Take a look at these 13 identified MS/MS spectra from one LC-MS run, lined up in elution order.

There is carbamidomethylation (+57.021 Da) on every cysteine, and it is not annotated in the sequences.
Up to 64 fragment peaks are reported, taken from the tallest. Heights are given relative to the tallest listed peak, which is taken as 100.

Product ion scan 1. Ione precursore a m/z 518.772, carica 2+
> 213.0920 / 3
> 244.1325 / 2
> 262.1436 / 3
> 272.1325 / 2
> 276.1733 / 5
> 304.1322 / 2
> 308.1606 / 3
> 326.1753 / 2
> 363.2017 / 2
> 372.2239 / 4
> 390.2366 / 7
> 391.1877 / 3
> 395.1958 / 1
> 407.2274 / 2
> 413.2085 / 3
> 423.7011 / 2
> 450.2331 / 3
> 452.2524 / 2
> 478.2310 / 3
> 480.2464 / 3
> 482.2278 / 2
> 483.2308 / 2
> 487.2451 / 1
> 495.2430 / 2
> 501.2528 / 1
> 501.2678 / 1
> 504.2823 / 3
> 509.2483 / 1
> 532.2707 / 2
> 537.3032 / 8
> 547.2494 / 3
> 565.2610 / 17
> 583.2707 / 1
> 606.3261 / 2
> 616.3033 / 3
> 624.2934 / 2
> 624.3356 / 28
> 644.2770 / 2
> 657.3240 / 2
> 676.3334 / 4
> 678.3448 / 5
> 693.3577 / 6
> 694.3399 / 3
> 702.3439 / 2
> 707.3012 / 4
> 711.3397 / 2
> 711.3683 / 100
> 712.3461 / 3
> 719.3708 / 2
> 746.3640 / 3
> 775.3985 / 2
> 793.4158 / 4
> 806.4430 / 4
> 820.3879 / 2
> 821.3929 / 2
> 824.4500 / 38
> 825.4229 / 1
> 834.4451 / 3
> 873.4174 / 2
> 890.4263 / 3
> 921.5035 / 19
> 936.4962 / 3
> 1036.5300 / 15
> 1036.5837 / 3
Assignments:
262.1436 → y2 +DK
390.2366 → y3 +K
537.3032 → y4 +F
624.3356 → y5 +S
711.3683 → y6 +S
824.4500 → y7 +I
921.5035 → y8 +P
326.1753 → b3 +DPI
413.2085 → b4 +S
775.3985 → b7 +SFK
890.4263 → b8 +D
244.1325 → y2-H2O
372.2239 → y3-H2O
606.3261 → y5-H2O
693.3577 → y6-H2O
694.3399 → y6-NH3
806.4430 → y7-H2O
452.2524 → y8-H2O++
308.1606 → b3-H2O
395.1958 → b4-H2O
482.2278 → b5-H2O
1036.5300 → precursor
276.1733 → internal FK
363.2017 → internal SFK
450.2331 → internal SSFK
478.2310 → internal SFKD
Best match: DPISSFKDK
Certainty: 99%
Other contenders: none
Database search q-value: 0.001
Measured neutral mass: 1035.529 Da

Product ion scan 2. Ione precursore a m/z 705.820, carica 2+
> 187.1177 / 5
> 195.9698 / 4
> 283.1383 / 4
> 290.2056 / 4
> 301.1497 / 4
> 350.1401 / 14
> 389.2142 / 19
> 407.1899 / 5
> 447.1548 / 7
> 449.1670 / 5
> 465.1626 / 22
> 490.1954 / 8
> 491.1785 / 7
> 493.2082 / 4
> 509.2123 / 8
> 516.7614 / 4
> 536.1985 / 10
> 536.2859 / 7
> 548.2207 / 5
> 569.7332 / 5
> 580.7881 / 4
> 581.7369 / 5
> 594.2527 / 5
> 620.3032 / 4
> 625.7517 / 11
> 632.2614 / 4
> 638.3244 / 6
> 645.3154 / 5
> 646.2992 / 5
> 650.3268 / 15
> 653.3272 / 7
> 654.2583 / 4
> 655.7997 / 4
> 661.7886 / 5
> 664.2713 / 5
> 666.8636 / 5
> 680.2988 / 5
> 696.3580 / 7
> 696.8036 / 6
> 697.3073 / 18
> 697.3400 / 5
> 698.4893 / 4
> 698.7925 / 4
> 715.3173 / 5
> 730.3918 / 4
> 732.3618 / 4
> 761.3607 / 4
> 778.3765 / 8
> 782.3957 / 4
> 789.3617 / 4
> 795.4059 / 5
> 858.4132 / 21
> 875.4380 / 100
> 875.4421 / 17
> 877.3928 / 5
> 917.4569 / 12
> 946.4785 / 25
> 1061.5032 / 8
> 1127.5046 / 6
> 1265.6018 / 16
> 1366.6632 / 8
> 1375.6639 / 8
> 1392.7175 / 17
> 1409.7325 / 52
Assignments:
389.2142 → y3 +NQK
536.2859 → y4 +F
650.3268 → y5 +N
778.3765 → y6 +Q
875.4380 → y7 +P
946.4785 → y8 +A
1061.5032 → y9 +D
350.1401 → b3 +YGE
465.1626 → b4 +D
536.1985 → b5 +A
761.3607 → y6-NH3
858.4132 → y7-NH3
447.1548 → b4-H2O
696.8036 → precursor-H2O++
697.3073 → precursor-NH3++
Best match: YGEDAPQNFNQK
Certainty: 99%
Other contenders: none
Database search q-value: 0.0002
Protein: Uncharacterized protein (PBANKA_0620800, A0A509AG14)
Protein positions: 286-297
Measured neutral mass: 1409.625 Da

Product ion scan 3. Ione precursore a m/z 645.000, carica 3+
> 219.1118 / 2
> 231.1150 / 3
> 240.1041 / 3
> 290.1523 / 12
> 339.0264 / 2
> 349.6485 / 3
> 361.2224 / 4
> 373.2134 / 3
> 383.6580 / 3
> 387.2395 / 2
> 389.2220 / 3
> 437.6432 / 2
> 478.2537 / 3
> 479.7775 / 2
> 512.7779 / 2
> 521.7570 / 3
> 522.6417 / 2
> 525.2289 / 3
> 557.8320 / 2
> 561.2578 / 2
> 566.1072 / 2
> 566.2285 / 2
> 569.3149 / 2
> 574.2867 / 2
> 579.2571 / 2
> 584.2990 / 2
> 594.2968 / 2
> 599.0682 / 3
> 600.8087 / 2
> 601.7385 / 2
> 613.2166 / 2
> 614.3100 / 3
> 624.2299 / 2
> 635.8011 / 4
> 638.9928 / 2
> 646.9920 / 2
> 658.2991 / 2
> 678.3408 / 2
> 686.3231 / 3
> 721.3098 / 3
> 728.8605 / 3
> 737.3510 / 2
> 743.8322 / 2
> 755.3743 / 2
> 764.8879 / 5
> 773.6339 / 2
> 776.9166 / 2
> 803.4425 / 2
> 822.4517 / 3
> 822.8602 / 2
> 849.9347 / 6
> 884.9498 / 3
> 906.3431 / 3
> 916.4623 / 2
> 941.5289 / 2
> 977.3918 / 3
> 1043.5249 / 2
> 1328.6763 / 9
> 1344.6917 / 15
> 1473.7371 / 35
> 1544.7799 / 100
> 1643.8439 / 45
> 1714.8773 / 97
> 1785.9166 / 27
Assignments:
561.2578 → y4
479.7775 → y7++ +IRK
1344.6917 → y10 +QEE
1473.7371 → y11 +E
1544.7799 → y12 +A
1643.8439 → y13 +V
1714.8773 → y14 +A
1785.9166 → y15 +A
219.1118 → b2 +FA
290.1523 → b3 +A
389.2220 → b4 +V
941.5289 → y7-NH3
728.8605 → y11-NH3++
884.9498 → y15-NH3++
614.3100 → b11-NH3++
361.2224 → a4
638.9928 → precursor-H2O+++
Best match: FAAVAEQEEIRKEQER
Certainty: 99%
Other contenders: none
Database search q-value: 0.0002
Measured neutral mass: 1931.978 Da

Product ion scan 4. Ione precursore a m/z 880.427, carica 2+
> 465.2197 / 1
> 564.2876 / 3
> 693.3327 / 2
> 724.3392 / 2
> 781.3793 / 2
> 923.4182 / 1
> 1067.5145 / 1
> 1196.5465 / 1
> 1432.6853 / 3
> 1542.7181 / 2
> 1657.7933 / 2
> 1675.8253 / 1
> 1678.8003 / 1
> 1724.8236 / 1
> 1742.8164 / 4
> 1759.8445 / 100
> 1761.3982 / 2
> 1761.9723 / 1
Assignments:
724.3392 → y6
1067.5145 → y9 +TEI
1196.5465 → y10 +E
1432.6853 → y12 +HV
465.2197 → b4
564.2876 → b5 +V
693.3327 → b6 +E
923.4182 → b8 +TE
1542.7181 → y13-H2O
1759.8445 → precursor
Best match: AQQHVETEINSFNSR
Certainty: 90%
Other contenders: none
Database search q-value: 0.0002
Measured neutral mass: 1758.839 Da

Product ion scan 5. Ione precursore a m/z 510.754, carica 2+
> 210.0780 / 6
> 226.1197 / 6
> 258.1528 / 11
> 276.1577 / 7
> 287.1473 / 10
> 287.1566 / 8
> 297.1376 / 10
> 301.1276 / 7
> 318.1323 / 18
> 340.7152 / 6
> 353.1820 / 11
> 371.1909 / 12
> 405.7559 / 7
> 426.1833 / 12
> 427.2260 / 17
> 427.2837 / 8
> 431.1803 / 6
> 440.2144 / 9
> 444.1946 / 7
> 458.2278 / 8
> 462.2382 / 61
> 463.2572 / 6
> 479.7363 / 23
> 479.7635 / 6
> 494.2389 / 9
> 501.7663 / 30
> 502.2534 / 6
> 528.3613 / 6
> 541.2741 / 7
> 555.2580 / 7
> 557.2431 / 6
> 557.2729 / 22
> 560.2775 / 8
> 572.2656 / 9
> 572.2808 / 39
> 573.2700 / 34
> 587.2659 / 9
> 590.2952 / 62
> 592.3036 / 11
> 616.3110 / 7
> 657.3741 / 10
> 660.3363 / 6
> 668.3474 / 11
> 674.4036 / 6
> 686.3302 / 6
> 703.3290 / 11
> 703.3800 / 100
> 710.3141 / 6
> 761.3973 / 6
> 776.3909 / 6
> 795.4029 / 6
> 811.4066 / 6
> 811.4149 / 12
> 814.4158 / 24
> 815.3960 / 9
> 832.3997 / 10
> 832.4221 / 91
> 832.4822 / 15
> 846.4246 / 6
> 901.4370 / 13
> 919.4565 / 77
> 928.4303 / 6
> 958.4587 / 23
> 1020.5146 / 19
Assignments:
276.1577 → y2 +EK
462.2382 → y3 +W
590.2952 → y4 +Q
703.3800 → y5 +L
832.4221 → y6 +E
919.4565 → y7 +S
318.1323 → b3 +TSE
572.2808 → y4-H2O
573.2700 → y4-NH3
814.4158 → y6-H2O
815.3960 → y6-NH3
901.4370 → y7-H2O
458.2278 → internal SELQ
557.2729 → internal ELQW
Best match: TSELQWEK
Certainty: 99%
Other contenders: none
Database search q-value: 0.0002
Measured neutral mass: 1019.493 Da

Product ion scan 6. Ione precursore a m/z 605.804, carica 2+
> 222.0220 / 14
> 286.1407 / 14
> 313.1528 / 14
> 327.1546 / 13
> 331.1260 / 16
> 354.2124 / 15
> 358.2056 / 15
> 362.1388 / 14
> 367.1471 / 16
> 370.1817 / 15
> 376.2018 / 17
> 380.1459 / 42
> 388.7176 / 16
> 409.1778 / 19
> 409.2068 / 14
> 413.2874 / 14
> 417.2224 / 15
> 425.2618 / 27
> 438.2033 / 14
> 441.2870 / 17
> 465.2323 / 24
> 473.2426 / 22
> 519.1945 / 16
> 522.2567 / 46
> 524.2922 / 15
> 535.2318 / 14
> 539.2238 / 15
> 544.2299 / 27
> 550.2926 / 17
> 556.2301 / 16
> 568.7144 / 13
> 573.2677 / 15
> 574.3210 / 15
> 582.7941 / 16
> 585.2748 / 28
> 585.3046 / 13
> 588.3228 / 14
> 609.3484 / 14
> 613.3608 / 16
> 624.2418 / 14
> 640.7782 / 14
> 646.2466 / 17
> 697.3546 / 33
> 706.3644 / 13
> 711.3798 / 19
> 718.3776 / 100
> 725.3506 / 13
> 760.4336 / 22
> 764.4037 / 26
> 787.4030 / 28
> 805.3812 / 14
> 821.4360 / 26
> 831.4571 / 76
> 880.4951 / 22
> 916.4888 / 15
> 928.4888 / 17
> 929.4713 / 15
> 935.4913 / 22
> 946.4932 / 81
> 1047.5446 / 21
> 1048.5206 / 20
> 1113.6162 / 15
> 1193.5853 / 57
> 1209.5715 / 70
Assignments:
718.3776 → y7
831.4571 → y8 +L
946.4932 → y9 +D
1047.5446 → y10 +T
380.1459 → b3 +YTD
358.2056 → y3-H2O
473.2426 → y4-H2O
928.4888 → y9-H2O
929.4713 → y9-NH3
465.2323 → y9-NH3++
362.1388 → b3-H2O
286.1407 → internal DLG
Best match: YTDLGGLDTQK
Certainty: 90%
Other contenders: none
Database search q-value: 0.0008
Protein: 26S protease regulatory subunit 6B, putative (PBANKA_0715600, A0A509AIQ8)
Protein positions: 140-150
Measured neutral mass: 1209.593 Da

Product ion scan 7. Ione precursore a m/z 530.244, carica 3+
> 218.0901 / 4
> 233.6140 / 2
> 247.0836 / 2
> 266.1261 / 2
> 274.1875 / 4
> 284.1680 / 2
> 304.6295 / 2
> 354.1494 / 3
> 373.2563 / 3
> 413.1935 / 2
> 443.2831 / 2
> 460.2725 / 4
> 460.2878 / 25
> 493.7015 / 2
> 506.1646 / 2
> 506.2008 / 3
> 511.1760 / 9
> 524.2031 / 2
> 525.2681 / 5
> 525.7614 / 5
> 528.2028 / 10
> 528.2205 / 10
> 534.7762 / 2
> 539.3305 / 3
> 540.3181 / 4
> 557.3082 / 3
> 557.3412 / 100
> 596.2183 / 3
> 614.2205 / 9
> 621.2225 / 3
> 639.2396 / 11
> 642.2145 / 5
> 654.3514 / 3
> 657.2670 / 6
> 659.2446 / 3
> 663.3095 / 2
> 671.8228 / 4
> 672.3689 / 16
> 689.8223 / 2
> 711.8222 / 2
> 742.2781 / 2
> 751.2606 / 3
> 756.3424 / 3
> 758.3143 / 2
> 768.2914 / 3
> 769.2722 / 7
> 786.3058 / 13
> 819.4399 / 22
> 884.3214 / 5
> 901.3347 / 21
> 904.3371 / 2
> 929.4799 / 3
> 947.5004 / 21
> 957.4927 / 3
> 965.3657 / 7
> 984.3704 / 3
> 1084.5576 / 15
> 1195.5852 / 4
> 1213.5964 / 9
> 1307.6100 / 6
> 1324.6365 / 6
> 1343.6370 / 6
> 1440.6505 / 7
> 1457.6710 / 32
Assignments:
274.1875 → y2 +VR
373.2563 → y3 +V
460.2878 → y4 +S
557.3412 → y5 +P
672.3689 → y6 +D
819.4399 → y7 +F
947.5004 → y8 +Q
1084.5576 → y9 +H
1213.5964 → y10 +E
671.8228 → y11++ +E
1457.6710 → y12 +D
642.2145 → b5
539.3305 → y5-H2O
540.3181 → y5-NH3
654.3514 → y6-H2O
929.4799 → y8-H2O
1195.5852 → y10-H2O
1324.6365 → y11-H2O
663.3095 → y11-NH3++
1440.6505 → y12-NH3
614.2205 → a5
266.1261 → internal HQ
413.1935 → internal HQF
511.1760 → internal DEEH
528.2205 → internal HQFD
Best match: MDEEHQFDPSVVR
Certainty: 99%
Other contenders: none
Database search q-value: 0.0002
Measured neutral mass: 1587.710 Da

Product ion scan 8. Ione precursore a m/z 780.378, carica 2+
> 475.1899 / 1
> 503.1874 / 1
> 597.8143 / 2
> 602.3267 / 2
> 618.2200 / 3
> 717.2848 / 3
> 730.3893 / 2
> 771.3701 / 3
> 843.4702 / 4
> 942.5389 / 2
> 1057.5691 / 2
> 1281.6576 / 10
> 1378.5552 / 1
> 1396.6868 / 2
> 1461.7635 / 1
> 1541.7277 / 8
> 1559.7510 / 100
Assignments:
602.3267 → y5
730.3893 → y6 +Q
843.4702 → y7 +L
942.5389 → y8 +V
1057.5691 → y9 +D
597.8143 → y10++ +H
1281.6576 → y11 +S
1396.6868 → y12 +D
503.1874 → b4
618.2200 → b5 +D
717.2848 → b6 +V
771.3701 → precursor-H2O++
1559.7510 → precursor
Best match: YDSHDVLQNEALR
Certainty: 99%
Other contenders: none
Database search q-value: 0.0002
Measured neutral mass: 1558.741 Da

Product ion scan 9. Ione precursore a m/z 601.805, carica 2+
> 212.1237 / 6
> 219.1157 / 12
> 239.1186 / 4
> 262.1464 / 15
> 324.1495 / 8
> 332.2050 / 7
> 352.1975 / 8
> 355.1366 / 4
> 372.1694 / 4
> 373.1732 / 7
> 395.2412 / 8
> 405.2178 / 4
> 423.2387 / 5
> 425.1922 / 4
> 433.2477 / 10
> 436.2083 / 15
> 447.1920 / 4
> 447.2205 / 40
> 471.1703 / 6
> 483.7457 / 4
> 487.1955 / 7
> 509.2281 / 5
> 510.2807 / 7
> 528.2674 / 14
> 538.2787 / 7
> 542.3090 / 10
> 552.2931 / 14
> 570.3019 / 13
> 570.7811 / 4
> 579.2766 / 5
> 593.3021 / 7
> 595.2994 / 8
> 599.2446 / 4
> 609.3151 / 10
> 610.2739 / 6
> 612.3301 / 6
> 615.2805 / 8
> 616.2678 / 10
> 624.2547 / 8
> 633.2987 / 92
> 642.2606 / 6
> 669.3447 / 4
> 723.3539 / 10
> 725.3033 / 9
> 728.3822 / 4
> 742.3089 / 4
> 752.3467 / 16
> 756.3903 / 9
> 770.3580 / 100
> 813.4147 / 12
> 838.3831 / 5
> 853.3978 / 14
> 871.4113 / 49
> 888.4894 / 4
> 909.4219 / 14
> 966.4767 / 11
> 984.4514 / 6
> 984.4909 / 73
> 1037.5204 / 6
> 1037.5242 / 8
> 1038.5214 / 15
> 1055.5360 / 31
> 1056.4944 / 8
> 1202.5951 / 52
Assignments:
447.2205 → y4
633.2987 → y5 +W
770.3580 → y6 +H
871.4113 → y7 +T
436.2083 → y7++
984.4909 → y8 +L
1055.5360 → y9 +A
528.2674 → y9++
219.1157 → b2 +FA
433.2477 → b4 +LT
570.3019 → b5 +H
756.3903 → b6 +W
813.4147 → b7 +G
1056.4944 → b9 +QD
373.1732 → y3-NH3
615.2805 → y5-H2O
616.2678 → y5-NH3
752.3467 → y6-H2O
853.3978 → y7-H2O
966.4767 → y8-H2O
483.7457 → y8-H2O++
1037.5204 → y9-H2O
552.2931 → b5-H2O
542.3090 → a5
1202.5951 → precursor
324.1495 → internal HW
352.1975 → internal LTH
372.1694 → internal WGQ
423.2387 → internal ALTH
425.1922 → internal THW
487.1955 → internal WGQD
509.2281 → internal HWGQ
538.2787 → internal LTHW
Best match: FALTHWGQDK
Certainty: 99%
Other contenders: none
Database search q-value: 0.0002
Measured neutral mass: 1201.595 Da

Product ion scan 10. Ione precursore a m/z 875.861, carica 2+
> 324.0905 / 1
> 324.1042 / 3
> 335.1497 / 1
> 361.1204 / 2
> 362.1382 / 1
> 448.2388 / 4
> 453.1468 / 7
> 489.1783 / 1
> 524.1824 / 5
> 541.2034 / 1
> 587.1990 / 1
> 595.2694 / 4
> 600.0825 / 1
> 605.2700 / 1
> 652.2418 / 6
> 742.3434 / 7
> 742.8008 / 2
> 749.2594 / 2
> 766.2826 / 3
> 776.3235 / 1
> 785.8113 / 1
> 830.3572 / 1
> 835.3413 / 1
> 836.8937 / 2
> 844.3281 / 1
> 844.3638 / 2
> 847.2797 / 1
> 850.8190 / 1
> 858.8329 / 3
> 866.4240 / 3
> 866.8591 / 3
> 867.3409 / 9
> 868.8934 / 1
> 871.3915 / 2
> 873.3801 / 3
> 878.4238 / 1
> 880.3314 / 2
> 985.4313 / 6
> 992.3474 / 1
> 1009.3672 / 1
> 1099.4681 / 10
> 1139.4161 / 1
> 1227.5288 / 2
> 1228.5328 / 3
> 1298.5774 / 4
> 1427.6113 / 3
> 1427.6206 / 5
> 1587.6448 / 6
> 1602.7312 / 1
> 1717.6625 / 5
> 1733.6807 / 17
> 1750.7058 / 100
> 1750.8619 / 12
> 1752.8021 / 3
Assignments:
335.1497 → y2 +CR
448.2388 → y3 +L
595.2694 → y4 +M(+15.99)
742.3434 → y5 +F
871.3915 → y6 +E
985.4313 → y7 +N
1099.4681 → y8 +N
1227.5288 → y9 +Q
1298.5774 → y10 +A
1427.6113 → y11 +E
1587.6448 → y12 +C
324.1042 → b2 +YC
453.1468 → b3 +E
524.1824 → b4 +A
652.2418 → b5 +Q
766.2826 → b6 +N
880.3314 → b7 +N
1009.3672 → b8 +E
605.2700 → y9-H2O++
785.8113 → y12-NH3++
749.2594 → b6-NH3
992.3474 → b8-NH3
1139.4161 → b9-NH3
866.8591 → precursor-H2O++
867.3409 → precursor-NH3++
1750.7058 → precursor
361.1204 → internal CEA
489.1783 → internal CEAQ
Best match: YCEAQNNEFM(+15.99)LCR
Certainty: 99%
Other contenders: none
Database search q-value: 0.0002
Measured neutral mass: 1749.707 Da

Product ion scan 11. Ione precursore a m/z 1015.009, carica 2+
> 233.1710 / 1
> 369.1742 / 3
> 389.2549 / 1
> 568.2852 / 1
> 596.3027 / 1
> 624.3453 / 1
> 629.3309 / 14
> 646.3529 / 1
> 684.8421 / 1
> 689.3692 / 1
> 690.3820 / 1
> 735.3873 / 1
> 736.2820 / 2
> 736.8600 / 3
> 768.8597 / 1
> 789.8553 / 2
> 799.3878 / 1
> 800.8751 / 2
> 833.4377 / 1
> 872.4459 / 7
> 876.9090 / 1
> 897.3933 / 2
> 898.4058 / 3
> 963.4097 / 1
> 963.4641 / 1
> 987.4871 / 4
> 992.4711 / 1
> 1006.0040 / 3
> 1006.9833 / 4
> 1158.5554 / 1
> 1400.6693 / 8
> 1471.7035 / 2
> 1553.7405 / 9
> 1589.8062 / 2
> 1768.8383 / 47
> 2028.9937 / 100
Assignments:
646.3529 → y5
872.4459 → y7 +PE
1400.6693 → y12
1471.7035 → y13 +A
800.8751 → y14++ +E
1768.8383 → y16 +PA
629.3309 → b6
2028.9937 → precursor
Best match: IFPAEAPNTTDPEETIQR
Certainty: 90%
Other contenders: none
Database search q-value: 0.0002
Measured neutral mass: 2028.003 Da

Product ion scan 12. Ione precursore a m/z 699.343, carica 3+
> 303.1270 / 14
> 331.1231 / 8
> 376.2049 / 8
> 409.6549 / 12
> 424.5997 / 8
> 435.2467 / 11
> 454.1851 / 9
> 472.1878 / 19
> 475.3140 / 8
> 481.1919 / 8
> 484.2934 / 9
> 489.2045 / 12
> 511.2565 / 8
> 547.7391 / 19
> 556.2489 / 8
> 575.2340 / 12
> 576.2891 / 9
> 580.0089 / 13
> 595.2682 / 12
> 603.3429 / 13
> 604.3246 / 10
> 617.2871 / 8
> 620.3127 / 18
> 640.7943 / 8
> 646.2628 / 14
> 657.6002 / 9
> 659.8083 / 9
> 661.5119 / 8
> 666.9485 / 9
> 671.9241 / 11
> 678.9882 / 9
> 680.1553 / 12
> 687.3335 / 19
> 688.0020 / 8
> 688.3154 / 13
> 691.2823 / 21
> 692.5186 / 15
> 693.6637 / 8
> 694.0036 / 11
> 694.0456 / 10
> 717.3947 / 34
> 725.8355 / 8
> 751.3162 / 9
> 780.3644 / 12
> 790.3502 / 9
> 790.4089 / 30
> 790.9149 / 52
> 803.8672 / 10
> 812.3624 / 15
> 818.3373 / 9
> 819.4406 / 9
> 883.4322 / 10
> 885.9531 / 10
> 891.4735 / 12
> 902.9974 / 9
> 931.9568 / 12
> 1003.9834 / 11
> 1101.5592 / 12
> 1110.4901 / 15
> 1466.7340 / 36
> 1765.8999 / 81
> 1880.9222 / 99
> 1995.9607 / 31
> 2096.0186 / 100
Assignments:
603.3429 → y5
717.3947 → y6 +N
1101.5592 → y10
1466.7340 → y13 +DLH
790.4089 → y14++ +I
1765.8999 → y15 +W
1880.9222 → y16 +D
331.1231 → b3 +TND
1110.4901 → b9
931.9568 → y16-H2O++
595.2682 → b10-H2O++
303.1270 → a3
693.6637 → precursor-NH3+++
2096.0186 → precursor
694.0036 → precursor-NH3+++ M+1
790.9149 → y14++ M+1
Best match: TNDWIDLHDPATNEVVTR
Certainty: 90%
Other contenders: none
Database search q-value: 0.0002
Measured neutral mass: 2095.007 Da

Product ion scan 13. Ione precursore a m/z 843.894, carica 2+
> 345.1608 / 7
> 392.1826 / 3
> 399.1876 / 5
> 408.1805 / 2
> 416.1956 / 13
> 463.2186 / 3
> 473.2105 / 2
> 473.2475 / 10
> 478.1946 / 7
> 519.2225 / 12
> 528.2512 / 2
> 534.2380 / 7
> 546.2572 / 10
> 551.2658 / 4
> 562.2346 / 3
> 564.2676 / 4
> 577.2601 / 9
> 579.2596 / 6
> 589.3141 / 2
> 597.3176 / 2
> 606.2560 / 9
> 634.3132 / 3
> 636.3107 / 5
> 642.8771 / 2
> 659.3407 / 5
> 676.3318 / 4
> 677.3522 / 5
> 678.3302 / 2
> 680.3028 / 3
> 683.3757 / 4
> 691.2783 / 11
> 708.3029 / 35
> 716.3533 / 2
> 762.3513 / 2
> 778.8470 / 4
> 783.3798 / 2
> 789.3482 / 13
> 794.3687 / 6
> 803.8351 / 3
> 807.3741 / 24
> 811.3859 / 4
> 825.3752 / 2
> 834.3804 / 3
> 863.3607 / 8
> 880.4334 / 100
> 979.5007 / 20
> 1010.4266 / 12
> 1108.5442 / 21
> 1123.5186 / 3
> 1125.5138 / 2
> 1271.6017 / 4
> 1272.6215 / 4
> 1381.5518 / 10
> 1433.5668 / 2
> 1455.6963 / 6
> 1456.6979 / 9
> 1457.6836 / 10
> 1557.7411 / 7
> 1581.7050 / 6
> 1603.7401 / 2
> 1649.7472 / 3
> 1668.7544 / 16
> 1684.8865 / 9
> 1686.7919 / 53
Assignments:
473.2475 → y5
636.3107 → y6 +Y
783.3798 → y7 +F
880.4334 → y8 +P
979.5007 → y9 +V
1108.5442 → y10 +E
1456.6979 → y13 +NAY
794.3687 → y14++ +M
345.1608 → b3 +VMN
416.1956 → b4 +A
579.2596 → b5 +Y
708.3029 → b6 +E
807.3741 → b7 +V
546.2572 → y10-NH3++
562.2346 → b5-NH3
691.2783 → b6-NH3
551.2658 → a5
1686.7919 → precursor
392.1826 → internal YEV
463.2186 → internal AYEV
478.1946 → internal NAYE
Best match: VMNAYEVPFYGSGPR
Certainty: 90%
Other contenders: none
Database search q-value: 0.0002
Protein: protein-disulfide reductase (PBANKA_0820200, A0A509AL09)
Protein positions: 143-157
Measured neutral mass: 1685.773 Da

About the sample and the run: Proteolysis: trypsin. Note that the instrument was timsTOF Pro.